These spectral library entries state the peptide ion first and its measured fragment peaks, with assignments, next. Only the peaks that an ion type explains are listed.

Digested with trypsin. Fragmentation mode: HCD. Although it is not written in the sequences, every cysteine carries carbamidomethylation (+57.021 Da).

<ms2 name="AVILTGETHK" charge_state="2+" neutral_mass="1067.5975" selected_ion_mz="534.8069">
<x>102.056 110.072 129.102 130.086 143.118 147.113 171.113 266.160 284.169 284.199 385.218 440.747 571.285 654.315 672.333 767.401 768.395 785.414 898.501</x>
<intensity>107 310 1000 250 584 405 584 96 120 198 98 100 285 126 730 116 72 661 309</intensity>
<assignment>"imm. E" "imm. H" "y1-H2O" "y1-NH3" "a2" "y1" "b2" "y2-H2O" "y2" "b3" "y3" "y8-H2O^2" "y5" "y6-H2O" "y6" "y7-H2O" "y7-NH3" "y7" "y8"</assignment>
</ms2>
Match confidence: confident, 99%